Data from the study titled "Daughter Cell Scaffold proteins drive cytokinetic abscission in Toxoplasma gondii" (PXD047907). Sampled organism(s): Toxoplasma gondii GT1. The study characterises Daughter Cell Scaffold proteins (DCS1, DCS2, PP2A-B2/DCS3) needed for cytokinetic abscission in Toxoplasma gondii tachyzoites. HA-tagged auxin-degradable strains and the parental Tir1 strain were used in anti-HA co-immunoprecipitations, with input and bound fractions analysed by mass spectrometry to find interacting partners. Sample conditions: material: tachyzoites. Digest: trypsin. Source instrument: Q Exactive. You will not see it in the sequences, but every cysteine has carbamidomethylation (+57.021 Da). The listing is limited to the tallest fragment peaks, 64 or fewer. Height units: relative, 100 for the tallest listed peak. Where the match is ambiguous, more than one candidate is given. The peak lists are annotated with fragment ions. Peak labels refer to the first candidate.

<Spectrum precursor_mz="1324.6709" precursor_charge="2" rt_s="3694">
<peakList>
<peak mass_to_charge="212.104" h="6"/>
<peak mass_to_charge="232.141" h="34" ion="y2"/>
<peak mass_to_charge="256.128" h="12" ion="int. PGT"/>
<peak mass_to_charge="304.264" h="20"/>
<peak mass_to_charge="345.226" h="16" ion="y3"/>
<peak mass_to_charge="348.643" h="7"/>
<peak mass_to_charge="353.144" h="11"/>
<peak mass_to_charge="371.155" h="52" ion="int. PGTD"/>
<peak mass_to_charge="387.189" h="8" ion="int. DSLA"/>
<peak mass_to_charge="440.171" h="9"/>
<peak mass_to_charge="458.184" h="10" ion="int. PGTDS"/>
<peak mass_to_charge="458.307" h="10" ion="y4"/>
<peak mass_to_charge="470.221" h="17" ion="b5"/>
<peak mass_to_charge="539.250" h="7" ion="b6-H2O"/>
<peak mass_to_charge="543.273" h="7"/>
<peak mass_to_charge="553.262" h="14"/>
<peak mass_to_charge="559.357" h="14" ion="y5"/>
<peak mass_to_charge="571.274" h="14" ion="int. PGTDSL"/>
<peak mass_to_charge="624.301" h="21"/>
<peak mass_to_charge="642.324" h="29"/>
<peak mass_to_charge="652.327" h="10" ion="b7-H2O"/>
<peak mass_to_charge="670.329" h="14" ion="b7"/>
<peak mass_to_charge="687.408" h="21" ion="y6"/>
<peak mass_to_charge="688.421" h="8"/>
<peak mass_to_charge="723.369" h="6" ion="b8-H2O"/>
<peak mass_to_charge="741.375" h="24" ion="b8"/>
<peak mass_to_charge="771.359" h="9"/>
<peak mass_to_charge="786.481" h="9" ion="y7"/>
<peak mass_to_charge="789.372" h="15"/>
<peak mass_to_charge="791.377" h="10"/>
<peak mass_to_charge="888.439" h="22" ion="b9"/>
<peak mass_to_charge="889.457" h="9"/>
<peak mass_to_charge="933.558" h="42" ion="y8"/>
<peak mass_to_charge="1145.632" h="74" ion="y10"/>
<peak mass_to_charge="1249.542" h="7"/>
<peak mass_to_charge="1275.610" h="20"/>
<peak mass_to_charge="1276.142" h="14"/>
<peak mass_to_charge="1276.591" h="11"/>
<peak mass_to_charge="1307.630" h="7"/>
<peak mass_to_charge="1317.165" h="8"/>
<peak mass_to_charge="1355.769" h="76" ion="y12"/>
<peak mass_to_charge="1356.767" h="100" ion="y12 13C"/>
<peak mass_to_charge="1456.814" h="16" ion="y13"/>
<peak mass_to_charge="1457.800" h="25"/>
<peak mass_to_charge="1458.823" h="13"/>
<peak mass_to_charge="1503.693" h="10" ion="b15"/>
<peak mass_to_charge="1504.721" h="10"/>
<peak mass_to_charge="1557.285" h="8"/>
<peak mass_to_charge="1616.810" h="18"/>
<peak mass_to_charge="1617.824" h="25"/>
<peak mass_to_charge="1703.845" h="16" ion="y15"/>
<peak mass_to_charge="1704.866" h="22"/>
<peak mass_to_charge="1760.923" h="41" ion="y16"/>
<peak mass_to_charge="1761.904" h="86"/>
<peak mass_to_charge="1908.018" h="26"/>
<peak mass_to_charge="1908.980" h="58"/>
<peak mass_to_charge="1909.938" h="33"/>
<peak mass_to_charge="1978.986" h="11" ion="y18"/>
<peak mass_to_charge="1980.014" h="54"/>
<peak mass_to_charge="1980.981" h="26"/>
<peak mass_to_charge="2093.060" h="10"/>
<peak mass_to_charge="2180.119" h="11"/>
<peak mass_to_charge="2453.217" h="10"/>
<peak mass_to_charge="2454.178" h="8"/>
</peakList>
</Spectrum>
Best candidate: VPGTDSLAFGSCTPLPDFVQTLIGR
Chance of being right: 99%
Runners-up: n/a
Modifications: only the fixed ones; Molecular formula: C118H186N30O37S; Monoisotopic mass: 2647.3316 Da; Precursor mass error: -1.6 ppm; Explained intensity: 50%; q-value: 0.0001; Taxon: Toxoplasma gondii; Measured neutral mass: 2647.327 Da; Order taken from the database: V1-D5, S6-L7, S11-C12, P14-L15, P16-D17, G24-R25